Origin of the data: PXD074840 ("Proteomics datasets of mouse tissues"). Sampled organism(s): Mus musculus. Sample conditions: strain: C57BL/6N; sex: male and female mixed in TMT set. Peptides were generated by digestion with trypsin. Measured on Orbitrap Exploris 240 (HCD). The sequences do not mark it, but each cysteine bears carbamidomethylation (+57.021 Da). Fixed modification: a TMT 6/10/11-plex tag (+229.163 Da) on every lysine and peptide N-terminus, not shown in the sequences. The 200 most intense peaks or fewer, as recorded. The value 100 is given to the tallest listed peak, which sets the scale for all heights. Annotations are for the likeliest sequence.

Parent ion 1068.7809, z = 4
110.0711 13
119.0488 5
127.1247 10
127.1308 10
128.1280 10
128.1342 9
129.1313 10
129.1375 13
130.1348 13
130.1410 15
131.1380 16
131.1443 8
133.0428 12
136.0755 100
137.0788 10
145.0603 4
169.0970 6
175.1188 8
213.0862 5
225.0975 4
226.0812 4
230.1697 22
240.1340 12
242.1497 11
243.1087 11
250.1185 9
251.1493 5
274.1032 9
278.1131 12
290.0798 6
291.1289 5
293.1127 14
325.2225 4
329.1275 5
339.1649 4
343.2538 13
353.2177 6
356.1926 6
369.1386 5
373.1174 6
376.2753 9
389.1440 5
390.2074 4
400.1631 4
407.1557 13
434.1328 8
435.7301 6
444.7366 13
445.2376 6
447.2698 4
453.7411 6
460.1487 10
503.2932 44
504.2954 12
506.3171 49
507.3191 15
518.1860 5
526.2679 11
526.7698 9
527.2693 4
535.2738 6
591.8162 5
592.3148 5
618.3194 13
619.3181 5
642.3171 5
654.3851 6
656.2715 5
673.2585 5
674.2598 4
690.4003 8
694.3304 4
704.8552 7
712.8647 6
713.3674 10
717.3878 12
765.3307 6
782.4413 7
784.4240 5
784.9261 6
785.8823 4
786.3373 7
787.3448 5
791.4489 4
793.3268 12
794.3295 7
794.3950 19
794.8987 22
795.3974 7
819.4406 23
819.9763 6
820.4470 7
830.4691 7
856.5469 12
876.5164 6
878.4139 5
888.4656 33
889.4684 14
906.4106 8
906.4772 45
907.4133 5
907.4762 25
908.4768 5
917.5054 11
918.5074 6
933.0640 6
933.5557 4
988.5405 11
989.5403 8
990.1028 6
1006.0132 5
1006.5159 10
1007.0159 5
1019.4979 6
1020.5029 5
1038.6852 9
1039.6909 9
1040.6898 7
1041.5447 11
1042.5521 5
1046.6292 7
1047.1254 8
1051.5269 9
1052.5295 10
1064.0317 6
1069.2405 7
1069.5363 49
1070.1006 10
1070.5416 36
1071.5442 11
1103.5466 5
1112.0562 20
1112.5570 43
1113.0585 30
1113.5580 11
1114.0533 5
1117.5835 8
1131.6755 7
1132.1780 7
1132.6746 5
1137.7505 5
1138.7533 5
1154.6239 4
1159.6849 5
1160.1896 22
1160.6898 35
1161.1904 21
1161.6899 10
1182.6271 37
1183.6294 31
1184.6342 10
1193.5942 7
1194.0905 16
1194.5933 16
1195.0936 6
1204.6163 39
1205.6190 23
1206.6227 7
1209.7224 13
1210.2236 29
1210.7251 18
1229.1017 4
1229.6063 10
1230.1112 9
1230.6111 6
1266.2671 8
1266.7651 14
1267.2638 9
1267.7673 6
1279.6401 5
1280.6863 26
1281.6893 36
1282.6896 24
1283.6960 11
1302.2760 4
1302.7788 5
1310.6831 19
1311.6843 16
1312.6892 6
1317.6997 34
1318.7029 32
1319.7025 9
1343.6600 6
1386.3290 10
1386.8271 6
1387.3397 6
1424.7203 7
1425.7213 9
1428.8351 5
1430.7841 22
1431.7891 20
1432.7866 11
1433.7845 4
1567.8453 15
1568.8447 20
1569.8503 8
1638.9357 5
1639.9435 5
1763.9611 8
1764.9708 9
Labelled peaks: H immonium = 110.07 | reporter ion = 127.12 | reporter ion = 127.13 | reporter ion = 128.13 | reporter ion = 128.13 | reporter ion = 129.13 | reporter ion = 129.14 | reporter ion = 130.13 | reporter ion = 130.14 | reporter ion = 131.14 | reporter ion = 131.14 | C(cam) immonium = 133.04 | Y immonium = 136.08 | Y immonium isotope = 137.08 | y1 = 175.12 | internal PD = 213.09 | whole tag = 230.17 | internal LQ = 242.15 | internal QN = 243.11 | internal NY-CO = 250.12 | internal HL = 251.15 | internal NY = 278.11 | internal YE = 293.11 | b1 = 343.25 | internal LQN = 356.19 | internal PDC = 373.12 | internal NYE-H2O = 389.14 | y3 = 390.21 | internal NYE = 407.16 | internal PVHL = 447.27 | internal PDCS = 460.15 | y4 = 503.29 | y4 isotope = 504.30 | b2 = 506.32 | b2 isotope = 507.32 | y5 = 618.32 | y5 isotope = 619.32 | internal PDCSPV = 656.27 | b4 = 690.40 | y6 = 717.39 | y14++ = 784.42 | y14++ isotope = 784.93 | a5 = 791.45 | b5 = 819.44 | b5 isotope = 820.45 | y7 = 830.47 | b6-H2O = 888.47 | b6-H2O isotope = 889.47 | b6 = 906.48 | b6 isotope = 907.48 | b6 2nd isotope = 908.48 | y8 = 917.51 | y8 isotope = 918.51 | y9 = 988.54 | y9 isotope = 989.54 | y18++ = 1006.01 | y18++ isotope = 1006.52 | y18++ 2nd isotope = 1007.02 | b7-H2O = 1051.53 | b7-H2O isotope = 1052.53 | y20-NH3++ = 1103.55 | y20++ = 1112.06 | y20++ isotope = 1112.56 | y20++ 2nd isotope = 1113.06 | y20++ 3rd isotope = 1113.56 | y10 = 1117.58 | a8 = 1154.62 | b8 = 1182.63 | b8 isotope = 1183.63 | b8 2nd isotope = 1184.63 | y21++ = 1193.59 | y21++ isotope = 1194.09 | y21++ 2nd isotope = 1194.59 | y21++ 3rd isotope = 1195.09 | y11 = 1204.62 | y11 isotope = 1205.62 | y11 2nd isotope = 1206.62 | y22++ = 1229.10 | y22++ isotope = 1229.61 | y22++ 2nd isotope = 1230.11 | y22++ 3rd isotope = 1230.61 | a9 = 1282.69 | a9 isotope = 1283.70 | b9 = 1310.68 | b9 isotope = 1311.68 | b9 2nd isotope = 1312.69 | y12 = 1317.70 | y12 isotope = 1318.70 | y12 2nd isotope = 1319.70 | b10 = 1424.72 | b10 isotope = 1425.72 | y13 = 1430.78 | y13 isotope = 1431.79 | y13 2nd isotope = 1432.79 | y13 3rd isotope = 1433.78 | y14 = 1567.85 | y14 isotope = 1568.84 | y14 2nd isotope = 1569.85 | y16 = 1763.96 | y16 isotope = 1764.97
Best hit: LYPSESYLQNYEVAYPDCSPVHLISEASLVDLNTR - almost certain, 99%
Elemental formula: C188[13C]4H292N45[15N]O62S | Calculated mass: 4271.0935 Da | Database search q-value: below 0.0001 | Protein match: Mitochondrial amidoxime reducing component 2 (Mtarc2, Q922Q1) | Residues: 194-228 | Measured neutral mass: 4271.094 Da